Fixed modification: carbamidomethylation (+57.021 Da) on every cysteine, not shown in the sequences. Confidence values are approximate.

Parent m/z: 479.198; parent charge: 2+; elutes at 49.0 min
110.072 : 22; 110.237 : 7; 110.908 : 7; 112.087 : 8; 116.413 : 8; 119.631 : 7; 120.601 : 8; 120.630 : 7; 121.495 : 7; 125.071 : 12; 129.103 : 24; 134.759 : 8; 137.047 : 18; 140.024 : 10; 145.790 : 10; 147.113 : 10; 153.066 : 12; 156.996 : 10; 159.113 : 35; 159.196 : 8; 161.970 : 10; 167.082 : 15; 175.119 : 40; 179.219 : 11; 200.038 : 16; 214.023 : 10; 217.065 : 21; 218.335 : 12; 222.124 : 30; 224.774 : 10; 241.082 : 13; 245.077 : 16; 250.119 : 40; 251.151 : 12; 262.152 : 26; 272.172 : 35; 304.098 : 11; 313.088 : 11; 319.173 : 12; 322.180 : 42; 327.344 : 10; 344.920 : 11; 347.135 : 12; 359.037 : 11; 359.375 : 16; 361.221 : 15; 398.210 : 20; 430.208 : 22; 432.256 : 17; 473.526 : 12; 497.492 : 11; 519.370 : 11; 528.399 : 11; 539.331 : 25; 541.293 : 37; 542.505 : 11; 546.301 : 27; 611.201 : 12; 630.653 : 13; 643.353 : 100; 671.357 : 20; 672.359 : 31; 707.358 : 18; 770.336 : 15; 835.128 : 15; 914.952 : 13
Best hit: S(+79.97)M(+15.99)PNLGSR
Confidence: 99%
Mods: phosphorylation on S1 and oxidation on M2; Calculated mass: 956.3787 Da; Intensity explained: 28%; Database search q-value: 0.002; Protein match: Adhesion G protein-coupled receptor L3 (Adgrl3, Q80TS3); Location: 1485-1492; Residues whose order the peaks leave open: S1-M2
Explained peaks:
- imm R-NH3, 112.087
- y1, 175.119
- b2-H3PO4, 217.065
- y2, 262.152
- y3, 319.173
- y6^2+, 322.180
- precursor-H3PO4^2+, 430.208
- y4, 432.256
- y5, 546.301
- y6, 643.353

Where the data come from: Taxonomy: Mus musculus. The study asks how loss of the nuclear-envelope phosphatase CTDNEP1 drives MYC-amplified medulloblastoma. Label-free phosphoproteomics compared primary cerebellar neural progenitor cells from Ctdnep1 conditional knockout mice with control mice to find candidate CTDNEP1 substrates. The sample: material: cerebellar neural progenitor cells (primary culture); extract: phosphopeptides. Cleavage enzyme: trypsin. The spectra were recorded on LTQ Orbitrap Elite.